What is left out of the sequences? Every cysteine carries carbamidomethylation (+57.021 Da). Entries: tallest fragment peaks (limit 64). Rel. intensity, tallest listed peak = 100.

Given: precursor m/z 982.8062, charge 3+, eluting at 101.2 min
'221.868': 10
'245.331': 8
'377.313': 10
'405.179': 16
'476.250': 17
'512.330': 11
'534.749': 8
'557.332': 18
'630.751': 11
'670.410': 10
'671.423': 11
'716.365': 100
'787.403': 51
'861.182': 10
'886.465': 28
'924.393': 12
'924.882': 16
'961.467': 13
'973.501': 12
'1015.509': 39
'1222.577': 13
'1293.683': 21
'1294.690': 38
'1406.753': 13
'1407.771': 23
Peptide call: AGFEVTAERPM[Oxidation]GPDASWLEVAPSGAQTR
Assignment confidence: 60%
Close rivals: something unlisted (40%)
Observed mass: 2945.397 Da
Assignments:
716.365	y7
787.403	y8
886.465	y9
1015.509	y10
405.179	b4
961.467	b9

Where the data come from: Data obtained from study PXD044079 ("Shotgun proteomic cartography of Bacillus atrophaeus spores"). Sample organism: Bacillus atrophaeus ATCC 9372. Conditions of this sample: strain: ATCC 9372; material: spores; extract: SDS-PAGE single band, trypsin digest. Digestion protease: trypsin. Instrument used: Q Exactive HF.